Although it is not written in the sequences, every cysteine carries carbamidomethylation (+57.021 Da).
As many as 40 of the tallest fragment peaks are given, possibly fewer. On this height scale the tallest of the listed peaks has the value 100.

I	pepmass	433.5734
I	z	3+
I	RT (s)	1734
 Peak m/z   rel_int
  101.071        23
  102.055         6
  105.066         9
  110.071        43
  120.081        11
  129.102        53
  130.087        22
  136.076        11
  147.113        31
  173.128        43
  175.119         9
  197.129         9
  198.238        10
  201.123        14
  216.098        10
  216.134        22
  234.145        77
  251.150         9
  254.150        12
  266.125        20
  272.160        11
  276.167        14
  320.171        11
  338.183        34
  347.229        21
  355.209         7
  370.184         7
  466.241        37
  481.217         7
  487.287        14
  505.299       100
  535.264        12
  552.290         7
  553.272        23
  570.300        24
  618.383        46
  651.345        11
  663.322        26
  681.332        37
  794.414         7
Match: SLHQSQLASLSK
Certainty: 99%
Modifications: none
Calculated mass: 1297.6990 Da
Precursor mass error: -0.5 ppm
Intensity explained: 85%
Cleavages seen: 9 of 11
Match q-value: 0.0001
Peak annotations: {"imm(Q)": 101.071, "imm(H)": 110.071, "y(1)-H2O": 129.102, "y(1)-NH3": 130.087, "y(1)": 147.113, "a(2)": 173.128, "b(2)": 201.123, "internal QS": 216.098, "y(2)-H2O": 216.134, "y(2)": 234.145, "internal LH": 251.150, "internal LAS-H2O": 254.150, "internal HQ": 266.125, "internal LAS": 272.160, "b(3)-H2O": 320.171, "b(3)": 338.183, "y(3)": 347.229, "b(4)": 466.241, "internal HQSQ": 481.217, "y(5)-H2O": 487.287, "y(5)": 505.299, "b(5)-H2O": 535.264, "b(5)": 553.272, "y(6)": 618.383, "b(6)-H2O": 663.322, "b(6)": 681.332, "b(7)": 794.414}

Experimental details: Source organism: Schistosoma mansoni. Sample details: material: esophageal fragment; time: adult, 45 days after mouse infection. The enzyme used for digestion was trypsin.